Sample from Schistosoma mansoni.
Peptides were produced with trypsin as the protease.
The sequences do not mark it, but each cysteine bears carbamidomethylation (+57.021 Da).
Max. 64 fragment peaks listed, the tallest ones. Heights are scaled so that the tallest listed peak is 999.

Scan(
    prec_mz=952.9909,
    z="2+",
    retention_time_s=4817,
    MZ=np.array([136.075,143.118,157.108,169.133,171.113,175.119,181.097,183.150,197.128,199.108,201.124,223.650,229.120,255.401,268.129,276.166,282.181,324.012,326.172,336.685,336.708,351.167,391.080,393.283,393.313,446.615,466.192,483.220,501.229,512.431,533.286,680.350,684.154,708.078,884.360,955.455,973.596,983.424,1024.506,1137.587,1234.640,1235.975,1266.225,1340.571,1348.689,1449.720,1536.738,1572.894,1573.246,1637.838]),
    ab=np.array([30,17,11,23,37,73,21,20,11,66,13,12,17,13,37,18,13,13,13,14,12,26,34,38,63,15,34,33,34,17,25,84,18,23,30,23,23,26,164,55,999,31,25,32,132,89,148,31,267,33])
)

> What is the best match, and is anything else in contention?
GLPTSTNPIACIFAWTR (very high, 99%)

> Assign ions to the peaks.
175.119 -> y1, 276.166 -> y2, 533.286 -> y4, 680.350 -> y5, 1024.506 -> y8, 1137.587 -> y9, 1234.640 -> y10, 1348.689 -> y11, 1449.720 -> y12, 1536.738 -> y13, 1637.838 -> y14, 171.113 -> b2, 157.108 -> y1-H2O, 143.118 -> a2, 181.097 -> int. PT-H2O, 199.108 -> int. PT, 282.181 -> int. PIA, 501.229 -> int. PTSTN

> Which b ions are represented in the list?
b2.

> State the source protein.
Isocitrate dehydrogenase [NADP] (A0A3Q0KRX7), residues 345 to 361 (other genes whose proteins hold it: 1).